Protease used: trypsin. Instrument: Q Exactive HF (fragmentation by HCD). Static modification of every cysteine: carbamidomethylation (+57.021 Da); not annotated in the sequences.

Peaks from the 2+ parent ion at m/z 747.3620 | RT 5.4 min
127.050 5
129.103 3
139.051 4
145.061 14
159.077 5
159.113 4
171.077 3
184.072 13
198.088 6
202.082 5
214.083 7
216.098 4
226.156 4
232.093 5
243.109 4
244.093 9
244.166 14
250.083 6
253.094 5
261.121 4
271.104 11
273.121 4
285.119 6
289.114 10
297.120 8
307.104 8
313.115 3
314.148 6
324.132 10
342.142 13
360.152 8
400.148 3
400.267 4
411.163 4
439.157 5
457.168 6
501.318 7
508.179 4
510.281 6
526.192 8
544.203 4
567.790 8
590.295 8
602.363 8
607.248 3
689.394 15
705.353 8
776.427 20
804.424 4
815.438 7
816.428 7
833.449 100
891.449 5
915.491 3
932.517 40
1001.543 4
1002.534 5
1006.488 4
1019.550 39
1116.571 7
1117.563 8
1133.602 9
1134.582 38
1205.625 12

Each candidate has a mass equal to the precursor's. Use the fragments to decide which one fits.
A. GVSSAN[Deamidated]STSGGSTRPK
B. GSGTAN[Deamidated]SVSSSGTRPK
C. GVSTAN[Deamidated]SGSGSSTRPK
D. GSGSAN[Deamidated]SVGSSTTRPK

D

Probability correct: 0.99
Peak assignments: {"833.449": "y8+", "932.517": "y9+", "1019.550": "y10+", "1134.582": "y11+", "776.427": "y7+", "689.394": "y6+", "145.061": "b2+", "244.166": "y2+", "342.142": "b5-H2O+", "184.072": "b3-H2O+", "1205.625": "y12+", "271.104": "b4-H2O+", "289.114": "b4+", "602.363": "y5+", "360.152": "b5+", "567.790": "y11++", "214.083": "internal SGS-H2O", "816.428": "y8-NH3+", "815.438": "y8-H2O+", "1116.571": "y11-H2O+", "501.318": "y4+", "198.088": "internal GSA-H2O", "510.281": "y10++", "457.168": "b6-H2O+", "202.082": "b3+", "127.050": "b2-H2O+", "232.093": "internal SGS", "159.077": "internal SA", "400.267": "y3+", "261.121": "a4+", "1001.543": "y10-H2O+", "226.156": "y2-H2O+", "216.098": "internal GSA", "544.203": "b7-H2O+", "129.103": "y1-H2O+", "915.491": "y9-NH3+"}